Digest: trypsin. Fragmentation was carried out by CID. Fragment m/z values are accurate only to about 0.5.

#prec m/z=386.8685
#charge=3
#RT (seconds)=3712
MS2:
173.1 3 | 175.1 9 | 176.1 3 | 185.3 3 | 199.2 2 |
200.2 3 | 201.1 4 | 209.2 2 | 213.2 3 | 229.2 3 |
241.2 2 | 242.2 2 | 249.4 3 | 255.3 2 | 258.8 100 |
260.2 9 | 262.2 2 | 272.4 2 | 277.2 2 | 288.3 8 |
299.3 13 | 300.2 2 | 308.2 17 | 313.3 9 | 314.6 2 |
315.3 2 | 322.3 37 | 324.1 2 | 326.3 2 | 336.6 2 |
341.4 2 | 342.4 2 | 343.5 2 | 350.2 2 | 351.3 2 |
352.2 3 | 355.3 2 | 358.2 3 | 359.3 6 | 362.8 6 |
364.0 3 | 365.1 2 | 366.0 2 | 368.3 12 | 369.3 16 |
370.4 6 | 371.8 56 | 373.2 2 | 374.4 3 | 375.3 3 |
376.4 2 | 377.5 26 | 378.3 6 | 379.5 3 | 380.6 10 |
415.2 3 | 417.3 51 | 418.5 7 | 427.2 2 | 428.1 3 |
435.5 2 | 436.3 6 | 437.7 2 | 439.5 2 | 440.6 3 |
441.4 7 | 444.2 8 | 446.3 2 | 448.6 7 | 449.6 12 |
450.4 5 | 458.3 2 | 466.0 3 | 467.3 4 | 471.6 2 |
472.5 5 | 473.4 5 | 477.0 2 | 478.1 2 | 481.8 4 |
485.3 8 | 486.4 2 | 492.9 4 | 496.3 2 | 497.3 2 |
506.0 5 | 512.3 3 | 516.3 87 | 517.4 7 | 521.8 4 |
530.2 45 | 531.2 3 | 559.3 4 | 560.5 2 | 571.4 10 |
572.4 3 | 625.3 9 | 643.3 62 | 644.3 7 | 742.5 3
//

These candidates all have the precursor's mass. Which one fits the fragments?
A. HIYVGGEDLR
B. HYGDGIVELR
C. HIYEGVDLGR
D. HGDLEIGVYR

Best fit: B
Matched b and y fragment ions: 8 for A, 17 for B, 9 for C and 4 for D.

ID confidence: secure, 99%
Peak labels: 258.8 y4++, 516.3 y4, 643.3 b6, 371.8 b7++, 417.3 y3, 530.2 b5, 322.3 b6++, 175.1 y1, 313.3 b6-H2O++, 625.3 b6-H2O, 288.3 y2, 644.3 b6 M+1, 517.4 y4 M+1, 531.2 b5 M+1, 358.2 b3